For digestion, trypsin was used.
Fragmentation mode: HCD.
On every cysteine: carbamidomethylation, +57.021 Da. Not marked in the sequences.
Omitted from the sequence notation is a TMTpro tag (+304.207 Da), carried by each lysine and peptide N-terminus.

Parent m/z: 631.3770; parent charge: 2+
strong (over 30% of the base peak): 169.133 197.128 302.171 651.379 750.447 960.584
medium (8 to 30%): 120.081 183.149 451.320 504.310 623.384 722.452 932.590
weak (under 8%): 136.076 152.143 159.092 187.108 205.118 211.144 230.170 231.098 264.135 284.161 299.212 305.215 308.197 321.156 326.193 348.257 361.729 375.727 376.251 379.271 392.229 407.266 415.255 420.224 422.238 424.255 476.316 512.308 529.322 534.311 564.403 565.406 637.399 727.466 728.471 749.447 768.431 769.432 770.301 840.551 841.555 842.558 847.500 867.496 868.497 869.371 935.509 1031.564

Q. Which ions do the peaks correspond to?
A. 205.118 is y2, 302.171 is y3, 415.255 is y4, 512.308 is y5, 376.251 is b1, 504.310 is b2, 651.379 is b3, 750.447 is b4, 847.500 is b5, 960.584 is b6, 187.108 is y2-H2O, 284.161 is y3-H2O, 868.497 is y8-H2O, 348.257 is a1, 476.316 is a2, 623.384 is a3, 722.452 is a4, 932.590 is a6, 169.133 is int. VP-CO, 183.149 is int. PL-CO, 197.128 is int. VP, 211.144 is int. PL, 308.197 is int. PLP, 407.266 is int. VPLP, 120.081 is imm F, 305.215 is whole tag

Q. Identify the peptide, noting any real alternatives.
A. AQFVPLPVS
Probability: 0.99
Could also be: none found

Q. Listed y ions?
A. y2, y3, y4 and y5.

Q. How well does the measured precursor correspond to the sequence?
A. Error in ppm: -0.6 (calculated m/z 631.3774).